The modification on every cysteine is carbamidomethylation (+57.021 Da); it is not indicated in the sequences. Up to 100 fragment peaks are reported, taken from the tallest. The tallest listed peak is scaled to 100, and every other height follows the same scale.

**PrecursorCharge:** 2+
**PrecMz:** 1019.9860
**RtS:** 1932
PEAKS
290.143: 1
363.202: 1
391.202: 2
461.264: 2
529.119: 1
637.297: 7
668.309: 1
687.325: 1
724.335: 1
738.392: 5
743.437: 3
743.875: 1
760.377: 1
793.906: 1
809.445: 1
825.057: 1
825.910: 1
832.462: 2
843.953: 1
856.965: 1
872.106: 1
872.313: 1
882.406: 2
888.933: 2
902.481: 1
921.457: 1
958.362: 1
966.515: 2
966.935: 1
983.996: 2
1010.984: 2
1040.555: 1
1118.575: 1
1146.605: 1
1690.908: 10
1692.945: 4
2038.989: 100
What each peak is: 290.14 is y2 +DR; 637.30 is y5 +PSY; 921.46 is y8 +GQV; 888.93 is y16^2; 391.20 is b3 +VYQ; 668.31 is b6 +YGG; 882.41 is b8 +VD; 363.20 is a3; 1010.98 is prec-H2O^2; 2038.99 is prec
Putative IDs:
1. VYQYGGVDVHGQVPSYDR, good
Modifications: none; Elemental formula: C91H131N25O29; Precursor mass error: +1.5 ppm; Explained intensity: 70%; Backbone bonds with an ion: 7 of 17; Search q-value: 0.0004; Observed mass: 2037.957 Da; Cleavage: one end was not made by the enzyme; Residues the ladder does not order: V1-Y2, Y4-G6, V7-D8, V9-H10, G11-V13, P14-Y16, D17-R18

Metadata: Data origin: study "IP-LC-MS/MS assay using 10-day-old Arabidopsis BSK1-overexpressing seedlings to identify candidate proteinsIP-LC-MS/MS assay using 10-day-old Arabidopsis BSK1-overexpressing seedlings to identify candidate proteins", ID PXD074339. Origin (species): Arabidopsis thaliana. Sample details: material: seedlings; time: 10 days; extract: anti-GFP immunoprecipitation. Proteins were digested with trypsin. The spectra come from timsTOF Pro, and fragmentation was by CID.